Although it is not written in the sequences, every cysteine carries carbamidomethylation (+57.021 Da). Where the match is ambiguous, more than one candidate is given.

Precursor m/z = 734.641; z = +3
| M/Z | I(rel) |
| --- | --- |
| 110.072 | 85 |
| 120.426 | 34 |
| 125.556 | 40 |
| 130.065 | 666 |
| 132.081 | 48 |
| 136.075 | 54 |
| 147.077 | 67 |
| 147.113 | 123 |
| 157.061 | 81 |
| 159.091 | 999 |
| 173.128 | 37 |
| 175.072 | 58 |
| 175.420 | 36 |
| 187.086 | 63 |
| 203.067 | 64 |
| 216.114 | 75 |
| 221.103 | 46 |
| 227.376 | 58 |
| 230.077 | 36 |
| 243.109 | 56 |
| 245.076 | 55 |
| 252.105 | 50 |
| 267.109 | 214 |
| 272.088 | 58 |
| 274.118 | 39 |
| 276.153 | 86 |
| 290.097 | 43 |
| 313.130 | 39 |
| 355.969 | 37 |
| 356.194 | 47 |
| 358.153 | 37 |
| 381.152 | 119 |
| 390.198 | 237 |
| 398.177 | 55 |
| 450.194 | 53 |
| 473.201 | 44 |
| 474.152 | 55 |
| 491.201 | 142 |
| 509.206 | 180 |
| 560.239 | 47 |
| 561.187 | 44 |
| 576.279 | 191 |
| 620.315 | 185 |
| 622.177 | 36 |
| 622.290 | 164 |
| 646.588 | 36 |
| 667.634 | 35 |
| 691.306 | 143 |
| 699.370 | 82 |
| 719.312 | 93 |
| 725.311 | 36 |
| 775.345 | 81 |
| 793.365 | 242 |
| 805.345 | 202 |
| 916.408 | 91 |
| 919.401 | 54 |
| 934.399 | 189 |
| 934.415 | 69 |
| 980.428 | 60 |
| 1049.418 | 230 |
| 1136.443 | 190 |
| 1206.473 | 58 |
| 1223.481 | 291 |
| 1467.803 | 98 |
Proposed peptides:
1) EHNQLNGWSSDENDWNEK (0.99)
Chemical formula: C92H128N28O36 | Protein match: Transmembrane glycoprotein NMB (GPNMB, Q14956) | Protein's organism: Homo sapiens | Neutral mass: 2200.901 Da | Order not shown by the fragments: E1-H2, N6-G7
Annotation: y(1) = 147.113, y(2) = 276.153, y(3) = 390.198, y(4) = 576.279, y(5) = 691.306, y(6) = 805.345, y(7) = 934.399, y(8) = 1049.418, y(9) = 1136.443, y(10) = 1223.481, b(2) = 267.109, b(3) = 381.152, b(4) = 509.206, b(5) = 622.290, b(7) = 793.365, y(3)-NH3++ = 187.086, b(4)-H2O = 491.201, b(6)-NH3 = 719.312, b(7)-H2O = 775.345, internal SS-CO = 147.077, internal SS-H2O = 157.061, internal SS = 175.072, internal SD = 203.067, internal ND = 230.077, internal NQ = 243.109, internal DE = 245.076, internal SSD-H2O = 272.088, internal WS = 274.118, internal SSD = 290.097, internal NQL = 356.194, internal NGW = 358.153, imm(H) = 110.072, imm(W) = 159.091

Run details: The sample was prepared from Homo sapiens. The proteins had been digested by trypsin. Spectra from Q Exactive HF.